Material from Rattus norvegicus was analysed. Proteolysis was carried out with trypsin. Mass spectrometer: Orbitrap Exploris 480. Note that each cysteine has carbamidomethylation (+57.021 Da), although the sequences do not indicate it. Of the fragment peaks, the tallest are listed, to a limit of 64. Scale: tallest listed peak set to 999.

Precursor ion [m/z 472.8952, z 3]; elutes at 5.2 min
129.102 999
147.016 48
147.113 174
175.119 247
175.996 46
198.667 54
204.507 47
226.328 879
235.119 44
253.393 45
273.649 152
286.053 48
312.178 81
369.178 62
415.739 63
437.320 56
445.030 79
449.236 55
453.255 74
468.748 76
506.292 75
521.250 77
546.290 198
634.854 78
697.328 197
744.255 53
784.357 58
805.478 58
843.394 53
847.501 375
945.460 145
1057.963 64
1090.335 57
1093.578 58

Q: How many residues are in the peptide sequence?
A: Length: 12 residues.

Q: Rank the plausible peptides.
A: RPAQEDSSPHHR (confidence 99%)

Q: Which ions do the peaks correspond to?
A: 175.119 -> y1, 273.649 -> y4²⁺, 312.178 -> y2, 449.236 -> y3, 453.255 -> b4, 546.290 -> y4, 697.328 -> b6, 784.357 -> b7

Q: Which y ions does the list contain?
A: y1, y2, y3 and y4.

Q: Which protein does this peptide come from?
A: Coiled-coil domain containing 85A (Ccdc85a, A0ABK0LS67), residues 387 to 398.